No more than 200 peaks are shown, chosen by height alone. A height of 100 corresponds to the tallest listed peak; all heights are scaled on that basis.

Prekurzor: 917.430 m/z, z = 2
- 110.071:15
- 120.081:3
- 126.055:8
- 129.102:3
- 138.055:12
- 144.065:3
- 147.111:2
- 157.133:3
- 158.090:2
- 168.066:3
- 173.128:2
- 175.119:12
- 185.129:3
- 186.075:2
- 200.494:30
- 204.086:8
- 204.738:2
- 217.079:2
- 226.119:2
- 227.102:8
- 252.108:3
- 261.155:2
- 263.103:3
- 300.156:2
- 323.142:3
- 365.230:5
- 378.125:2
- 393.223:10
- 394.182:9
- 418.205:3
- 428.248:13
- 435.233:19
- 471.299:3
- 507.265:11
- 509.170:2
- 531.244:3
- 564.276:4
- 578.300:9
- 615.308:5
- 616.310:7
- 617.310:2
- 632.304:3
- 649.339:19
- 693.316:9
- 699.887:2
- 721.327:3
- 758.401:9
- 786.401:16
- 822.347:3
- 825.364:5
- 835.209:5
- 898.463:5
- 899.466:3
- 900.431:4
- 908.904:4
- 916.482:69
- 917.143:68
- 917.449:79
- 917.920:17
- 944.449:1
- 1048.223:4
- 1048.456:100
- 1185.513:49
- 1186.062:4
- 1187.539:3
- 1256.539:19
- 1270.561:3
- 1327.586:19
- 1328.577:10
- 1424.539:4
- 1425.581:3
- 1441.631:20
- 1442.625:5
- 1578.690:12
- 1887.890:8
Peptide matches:
1. ALAHNAAHPEEEEPYR, probability 99%
PTMs: none
Theoretical neutral mass: 1832.8442 Da
Share of listed intensity explained: 49%
Bond coverage: 11 of 15
Organism: Apis mellifera
Precursor neutral mass: 1832.845 Da
Labelled peaks: 175.119 -> y1, 435.233 -> y3, 564.276 -> y4, 693.316 -> y5, 1048.456 -> y8, 1185.513 -> y9, 1256.539 -> y10, 1327.586 -> y11, 1441.631 -> y12, 721.327 -> y12^2, 1578.690 -> y13, 825.364 -> y14^2, 185.129 -> b2, 393.223 -> b4, 507.265 -> b5, 578.300 -> b6, 649.339 -> b7, 786.401 -> b8, 1270.561 -> b12, 158.090 -> y1-17, 418.205 -> y3-17, 632.304 -> b7-17, 157.133 -> a2, 365.230 -> a4, 758.401 -> a8, 908.904 -> p-17^2, 227.102 -> int. PE, 252.108 -> int. HN, 394.182 -> int. AHNA, 110.071 -> imm. H, 1442.625 -> y12+i

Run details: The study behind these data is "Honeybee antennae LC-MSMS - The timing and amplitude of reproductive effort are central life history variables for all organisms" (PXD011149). The biological source of the sample is Apis mellifera. The study asks why honey bees selected for royal jelly production raise far more queens, focusing on sensory differences in nurse bees. Antennal proteomes of nurse bees from unselected Italian bees and royal jelly bees (3 colonies each) were compared by label-free quantification. Nurse bee antennae homogenized in liquid nitrogen, urea/thiourea/CHAPS lysis, trypsin digestion, high pH reversed-phase fractionation into 7 fractions; nano-LC-MS/MS on Q Exactive HF with EASY-nLC 1200; label-free quantification in PEAKS. Digested with trypsin.